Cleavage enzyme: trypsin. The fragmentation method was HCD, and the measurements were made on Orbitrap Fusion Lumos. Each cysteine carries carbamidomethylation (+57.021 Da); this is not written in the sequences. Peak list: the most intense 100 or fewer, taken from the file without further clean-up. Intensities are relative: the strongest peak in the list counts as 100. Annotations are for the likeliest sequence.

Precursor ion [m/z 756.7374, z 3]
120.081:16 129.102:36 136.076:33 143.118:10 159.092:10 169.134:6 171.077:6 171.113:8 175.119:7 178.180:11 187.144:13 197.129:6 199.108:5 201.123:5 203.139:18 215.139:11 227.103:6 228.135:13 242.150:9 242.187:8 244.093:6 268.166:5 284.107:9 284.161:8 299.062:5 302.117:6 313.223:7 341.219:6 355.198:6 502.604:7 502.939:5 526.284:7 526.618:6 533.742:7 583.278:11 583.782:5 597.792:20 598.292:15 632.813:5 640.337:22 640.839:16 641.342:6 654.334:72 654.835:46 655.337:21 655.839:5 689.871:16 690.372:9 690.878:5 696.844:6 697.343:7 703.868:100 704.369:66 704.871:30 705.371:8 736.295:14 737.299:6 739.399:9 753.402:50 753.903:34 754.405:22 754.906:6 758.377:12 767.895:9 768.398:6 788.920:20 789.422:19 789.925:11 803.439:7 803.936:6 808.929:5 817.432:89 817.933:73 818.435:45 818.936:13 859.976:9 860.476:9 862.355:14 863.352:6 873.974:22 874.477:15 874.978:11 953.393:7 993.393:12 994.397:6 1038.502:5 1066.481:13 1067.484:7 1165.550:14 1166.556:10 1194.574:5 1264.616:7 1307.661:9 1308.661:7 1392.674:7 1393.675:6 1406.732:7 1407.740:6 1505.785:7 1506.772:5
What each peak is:
| m/z | ion |
|---|---|
| 203.14 | y2 |
| 242.19 | b2 |
| 1194.57 | b12 |
| 597.79 | b12(2+) |
| 1307.66 | b13 |
| 654.33 | b13(2+) |
| 1406.73 | b14 |
| 703.87 | b14(2+) |
| 1505.79 | b15 |
| 753.40 | b15(2+) |
| 788.92 | b16(2+) |
| 817.43 | b17(2+) |
| 873.97 | b18(2+) |
| 355.20 | b7-H2O(2+) |
| 143.12 | internal GL-CO |
| 171.11 | internal GL |
| 187.14 | internal TL-CO |
| 197.13 | internal TL-H2O |
| 199.11 | internal PE-CO |
| 215.14 | internal TL |
| 227.10 | internal PE |
| 228.14 | internal VAG |
| 242.15 | internal AGL |
| 341.22 | internal AGLV |
| 598.29 | b12(2+) iso1 |
| 654.84 | b13(2+) iso1 |
| 655.34 | b13(2+) iso2 |
| 655.84 | b13(2+) iso3 |
| 704.37 | b14(2+) iso1 |
| 704.87 | b14(2+) iso2 |
| 705.37 | b14(2+) iso3 |
| 753.90 | b15(2+) iso1 |
| 754.41 | b15(2+) iso2 |
| 754.91 | b15(2+) iso3 |
| 789.42 | b16(2+) iso1 |
| 789.93 | b16(2+) iso2 |
| 817.93 | b17(2+) iso1 |
| 818.44 | b17(2+) iso2 |
| 818.94 | b17(2+) iso3 |
| 874.48 | b18(2+) iso1 |
| 874.98 | b18(2+) iso2 |
| 1308.66 | b13 iso1 |
| 1407.74 | b14 iso1 |
Best match: KLPETGTHDSAGLVVAGLMSTLA
Certainty: 99%
Runners-up: none
Modifications: none | Chemical formula: C98H166N26O33S | Precursor error: +3.2 ppm | Intensity explained: 65% | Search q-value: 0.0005 | Order not fixed by the main ion series: K1-L2, P3-G12, M19-T21, L22-A23